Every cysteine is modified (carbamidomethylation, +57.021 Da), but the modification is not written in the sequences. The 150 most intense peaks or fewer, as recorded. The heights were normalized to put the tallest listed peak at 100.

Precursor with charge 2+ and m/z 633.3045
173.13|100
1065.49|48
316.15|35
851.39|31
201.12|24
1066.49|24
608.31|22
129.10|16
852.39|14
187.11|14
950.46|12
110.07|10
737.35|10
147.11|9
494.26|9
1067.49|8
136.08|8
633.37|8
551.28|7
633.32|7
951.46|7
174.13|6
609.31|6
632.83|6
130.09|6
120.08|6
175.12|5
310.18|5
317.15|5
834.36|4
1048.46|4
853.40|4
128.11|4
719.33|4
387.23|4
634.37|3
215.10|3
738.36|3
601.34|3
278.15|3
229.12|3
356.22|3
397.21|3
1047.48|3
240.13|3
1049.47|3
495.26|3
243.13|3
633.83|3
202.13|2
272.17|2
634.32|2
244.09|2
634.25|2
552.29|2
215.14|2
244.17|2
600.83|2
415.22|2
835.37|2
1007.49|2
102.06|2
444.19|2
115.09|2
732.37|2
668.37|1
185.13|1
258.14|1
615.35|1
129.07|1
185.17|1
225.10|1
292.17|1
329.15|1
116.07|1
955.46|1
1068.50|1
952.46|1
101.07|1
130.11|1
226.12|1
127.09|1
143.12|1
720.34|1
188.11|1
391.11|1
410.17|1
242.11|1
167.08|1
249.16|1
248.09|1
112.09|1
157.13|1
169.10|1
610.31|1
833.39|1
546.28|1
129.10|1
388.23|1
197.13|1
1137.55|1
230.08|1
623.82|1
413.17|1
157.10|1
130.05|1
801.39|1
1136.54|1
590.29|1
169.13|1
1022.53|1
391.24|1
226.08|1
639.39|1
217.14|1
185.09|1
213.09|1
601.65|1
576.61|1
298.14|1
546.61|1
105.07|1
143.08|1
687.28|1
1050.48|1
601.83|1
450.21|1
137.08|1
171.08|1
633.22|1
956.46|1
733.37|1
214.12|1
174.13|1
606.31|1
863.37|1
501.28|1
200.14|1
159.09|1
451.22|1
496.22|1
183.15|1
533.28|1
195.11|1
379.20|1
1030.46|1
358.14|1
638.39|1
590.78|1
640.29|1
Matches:
1) SIDVNEGGPSYK | high
Chemical formula: C54H84N14O21
Calculated monoisotopic mass: 1264.5935 Da
Error: +0.7 ppm
Matched intensity: 79%
Bonds covered: 10 of 11
Neutral mass: 1264.594 Da
Order not shown by the fragments: S1-I2
Assigned peaks:
immonium E: 102.06
y1-H2O: 129.10
y1-NH3: 130.09
y1-H2O iso1: 130.11
immonium Y: 136.08
immonium Y iso1: 137.08
y1: 147.11
internal PS-CO: 157.10
internal PS-H2O: 167.08
a2: 173.13
a2 iso1: 174.13
internal PS: 185.09
internal DV-CO: 187.11
internal DV-CO iso1: 188.11
b2: 201.12
b2 iso1: 202.13
internal VN: 214.12
internal DV: 215.10
internal NE-H2O: 226.08
internal ID: 229.12
internal GPS: 242.11
internal NE: 244.09
y2-H2O: 292.17
b3-H2O: 298.14
y2: 310.18
b3: 316.15
b3 iso1: 317.15
internal DVN: 329.15
internal NEGG: 358.14
y3-H2O: 379.20
a4: 387.23
a4 iso1: 388.23
y3: 397.21
b4: 415.22
y4: 494.26
y4 iso1: 495.26
y5-H2O: 533.28
y5: 551.28
y5 iso1: 552.29
y6-H2O: 590.29
y6: 608.31
y6 iso1: 609.31
y6 iso2: 610.31
b6-H2O: 640.29
y7-H2O: 719.33
y7-H2O iso1: 720.34
y7: 737.35
y7 iso1: 738.36
y8-H2O: 833.39
y8-NH3: 834.36
y8-NH3 iso1: 835.37
y8: 851.39
y8 iso1: 852.39
y8 iso2: 853.40
y9: 950.46
y9 iso1: 951.46
y9 iso2: 952.46
y10-H2O: 1047.48
y10-NH3: 1048.46
y10-NH3 iso1: 1049.47
y10: 1065.49
y10 iso1: 1066.49
y10 iso2: 1067.49
y10 iso3: 1068.50

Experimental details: The sample was prepared from Homo sapiens. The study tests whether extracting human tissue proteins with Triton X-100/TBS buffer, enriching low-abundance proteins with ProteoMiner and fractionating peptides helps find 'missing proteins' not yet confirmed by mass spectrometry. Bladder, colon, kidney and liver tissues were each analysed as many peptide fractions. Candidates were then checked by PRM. Sample conditions: material: bladder tissue; method: LC-MS/MS, Q Exactive HF. The method of fragmentation was HCD.